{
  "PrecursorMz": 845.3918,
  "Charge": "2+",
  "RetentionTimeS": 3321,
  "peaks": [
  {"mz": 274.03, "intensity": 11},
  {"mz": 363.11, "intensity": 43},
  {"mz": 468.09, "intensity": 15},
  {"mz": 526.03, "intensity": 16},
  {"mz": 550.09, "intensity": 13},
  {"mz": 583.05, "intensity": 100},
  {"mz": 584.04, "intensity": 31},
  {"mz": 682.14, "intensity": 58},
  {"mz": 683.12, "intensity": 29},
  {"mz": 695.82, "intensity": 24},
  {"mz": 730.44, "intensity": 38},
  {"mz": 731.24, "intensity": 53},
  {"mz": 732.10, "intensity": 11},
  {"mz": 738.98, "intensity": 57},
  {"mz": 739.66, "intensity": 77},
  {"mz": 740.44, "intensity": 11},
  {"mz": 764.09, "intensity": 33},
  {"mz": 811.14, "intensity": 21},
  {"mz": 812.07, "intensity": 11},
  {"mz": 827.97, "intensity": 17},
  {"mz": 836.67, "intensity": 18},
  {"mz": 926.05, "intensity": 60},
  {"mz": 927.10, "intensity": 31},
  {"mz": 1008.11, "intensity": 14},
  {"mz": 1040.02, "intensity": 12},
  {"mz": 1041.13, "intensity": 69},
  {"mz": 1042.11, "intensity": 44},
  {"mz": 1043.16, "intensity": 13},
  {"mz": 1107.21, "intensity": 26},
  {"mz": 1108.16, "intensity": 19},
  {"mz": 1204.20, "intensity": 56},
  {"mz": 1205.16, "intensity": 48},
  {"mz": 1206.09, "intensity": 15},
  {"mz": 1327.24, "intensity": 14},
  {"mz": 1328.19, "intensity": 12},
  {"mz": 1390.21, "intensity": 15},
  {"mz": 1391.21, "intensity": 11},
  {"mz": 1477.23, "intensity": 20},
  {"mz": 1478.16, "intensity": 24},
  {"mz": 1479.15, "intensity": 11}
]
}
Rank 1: LVSWYDN(+0.98)EVGYSTR
Conf.: near certain
Modified residues: deamidation on N7; Elemental formula: C76H108N18O26; Calculated monoisotopic mass: 1688.7682 Da; Mass error: +0.5 ppm; Share of listed intensity explained: 75%
Matched peaks: y3 = 363.11 | b4-H2O = 468.09 | y4 = 526.03 | y5 = 583.05 | y5 isotope = 584.04 | y6 = 682.14 | y6 isotope = 683.12 | y11++ = 695.82 | y12++ = 739.66 | b6 = 764.09 | y7 = 811.14 | y7 isotope = 812.07 | y8 = 926.05 | y8 isotope = 927.10 | b8 = 1008.11 | y9 = 1041.13 | y9 isotope = 1042.11 | b9 = 1107.21 | b9 isotope = 1108.16 | y10 = 1204.20 | y10 isotope = 1205.16 | b11 = 1327.24 | b11 isotope = 1328.19 | y11 = 1390.21 | y11 isotope = 1391.21 | y12 = 1477.23

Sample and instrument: The protein sample was treated with trypsin for digestion. Fragmented using CID. Low-resolution MS/MS; allow 0.5 m/z on fragment masses.